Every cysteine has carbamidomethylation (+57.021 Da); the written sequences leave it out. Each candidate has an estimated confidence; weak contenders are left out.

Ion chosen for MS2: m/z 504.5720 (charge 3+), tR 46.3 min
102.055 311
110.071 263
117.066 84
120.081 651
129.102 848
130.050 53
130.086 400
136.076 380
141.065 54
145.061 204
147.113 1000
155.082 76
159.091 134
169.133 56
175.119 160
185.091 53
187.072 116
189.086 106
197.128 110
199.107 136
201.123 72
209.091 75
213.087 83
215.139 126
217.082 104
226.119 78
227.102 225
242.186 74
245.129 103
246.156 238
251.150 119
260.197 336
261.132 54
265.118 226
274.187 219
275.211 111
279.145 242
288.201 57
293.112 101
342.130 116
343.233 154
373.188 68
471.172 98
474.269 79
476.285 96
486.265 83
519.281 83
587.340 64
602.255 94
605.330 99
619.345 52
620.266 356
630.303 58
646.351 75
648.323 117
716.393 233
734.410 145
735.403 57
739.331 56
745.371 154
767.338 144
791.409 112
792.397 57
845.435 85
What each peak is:
y1+ +K: 147.113
y2+ +K: 275.211
y4+ +ED: 519.281
y5+ +E: 648.323
y6+ +P: 745.371
y6++: 373.188
b2+ +[Formyl]-LH: 279.145
b5+ +PED: 620.266
b6+ +F: 767.338
y1-H2O+: 129.102
y1-NH3+: 130.086
y5-H2O+: 630.303
b2-H2O+: 261.132
b5-H2O+: 602.255
a2+: 251.150
int. PED: 342.130
int. PEED: 471.172
imm(E): 102.055
imm(H): 110.071
imm(F): 120.081
Call: [Formyl]-LHPEDFPEEDKK
Match probability: 0.85
Other candidates: none close
Mods: formylation on the N-terminus; Calculated monoisotopic mass: 1510.6940 Da; Precursor mass error: +0.1 ppm; Matched intensity: 50%; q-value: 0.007; Organism: Homo sapiens; Precursor neutral mass: 1510.694 Da; Residues the ladder does not order: L1-H2, P3-D5, E9-D10

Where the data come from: Material from Homo sapiens was analysed. Enzyme used for proteolysis: trypsin. Recorded with HCD fragmentation (instrument: Q Exactive Plus).